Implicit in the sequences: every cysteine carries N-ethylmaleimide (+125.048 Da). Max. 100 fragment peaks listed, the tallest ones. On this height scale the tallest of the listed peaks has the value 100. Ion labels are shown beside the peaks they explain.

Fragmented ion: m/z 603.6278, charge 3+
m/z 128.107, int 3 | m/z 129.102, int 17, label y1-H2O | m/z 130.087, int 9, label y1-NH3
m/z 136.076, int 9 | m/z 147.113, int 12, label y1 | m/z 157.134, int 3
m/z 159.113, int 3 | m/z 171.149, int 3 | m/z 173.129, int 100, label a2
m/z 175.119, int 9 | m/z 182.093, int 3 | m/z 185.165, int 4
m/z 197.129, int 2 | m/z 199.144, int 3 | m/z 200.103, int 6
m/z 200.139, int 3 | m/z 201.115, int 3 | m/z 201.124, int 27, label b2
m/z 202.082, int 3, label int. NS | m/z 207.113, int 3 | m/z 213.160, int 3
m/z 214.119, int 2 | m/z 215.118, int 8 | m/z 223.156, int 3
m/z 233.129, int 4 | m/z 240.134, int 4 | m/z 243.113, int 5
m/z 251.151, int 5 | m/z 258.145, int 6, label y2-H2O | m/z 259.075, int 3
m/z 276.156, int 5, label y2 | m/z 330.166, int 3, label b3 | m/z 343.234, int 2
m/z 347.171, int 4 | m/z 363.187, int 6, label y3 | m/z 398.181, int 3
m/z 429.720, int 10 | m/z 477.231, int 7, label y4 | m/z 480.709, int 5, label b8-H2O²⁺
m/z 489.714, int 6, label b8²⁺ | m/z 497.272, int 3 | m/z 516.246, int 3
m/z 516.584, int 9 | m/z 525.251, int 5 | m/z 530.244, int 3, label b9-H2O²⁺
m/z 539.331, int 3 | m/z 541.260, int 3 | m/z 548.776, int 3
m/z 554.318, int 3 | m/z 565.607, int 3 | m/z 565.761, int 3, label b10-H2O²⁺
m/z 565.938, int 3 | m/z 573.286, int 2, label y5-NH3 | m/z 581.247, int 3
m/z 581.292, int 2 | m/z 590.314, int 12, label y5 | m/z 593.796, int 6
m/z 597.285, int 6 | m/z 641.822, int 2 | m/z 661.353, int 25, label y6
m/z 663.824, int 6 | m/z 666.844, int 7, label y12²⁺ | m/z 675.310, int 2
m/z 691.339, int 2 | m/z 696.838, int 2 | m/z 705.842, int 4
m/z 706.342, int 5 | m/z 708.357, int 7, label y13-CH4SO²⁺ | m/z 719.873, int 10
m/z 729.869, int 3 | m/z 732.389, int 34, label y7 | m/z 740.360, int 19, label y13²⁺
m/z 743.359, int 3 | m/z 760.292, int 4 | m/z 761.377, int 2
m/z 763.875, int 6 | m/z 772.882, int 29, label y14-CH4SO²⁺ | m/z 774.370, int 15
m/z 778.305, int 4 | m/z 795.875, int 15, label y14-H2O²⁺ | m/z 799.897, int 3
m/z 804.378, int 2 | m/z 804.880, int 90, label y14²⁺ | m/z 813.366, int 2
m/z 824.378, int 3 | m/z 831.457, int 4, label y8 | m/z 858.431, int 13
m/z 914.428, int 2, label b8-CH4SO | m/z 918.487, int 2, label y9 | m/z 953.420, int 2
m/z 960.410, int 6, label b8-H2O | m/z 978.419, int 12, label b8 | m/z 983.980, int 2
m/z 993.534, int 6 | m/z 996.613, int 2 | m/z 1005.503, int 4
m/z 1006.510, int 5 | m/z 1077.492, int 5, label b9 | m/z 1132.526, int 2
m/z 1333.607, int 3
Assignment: SLEM[+15.9949]ERESVAALNSEK (confidence 0.99)
Modified residues: oxidation on M4 | Chemical formula: C73H125N21O30S | Calculated mass: 1807.8622 Da | Matched intensity: 63% | Bond coverage: 12 of 15 | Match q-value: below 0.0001 | Protein's organism: Drosophila melanogaster
Apparently also in the isolation window: QAFPTDEQIR, 2+, precursor 602.80. Ions: 175.119 [y1]; 200.103 [b2]; 347.171 [b3]; 761.377 [y6]; 858.431 [y7]; 1005.503 [y8]

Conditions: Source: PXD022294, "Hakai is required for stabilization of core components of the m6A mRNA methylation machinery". organism=Drosophila melanogaster. Conditions of this sample: strain: S2R+; material: cells; genotype: control knockdown (lacZ dsRNA). Proteolytic enzyme: trypsin. Spectra were recorded on Q Exactive Plus using HCD fragmentation.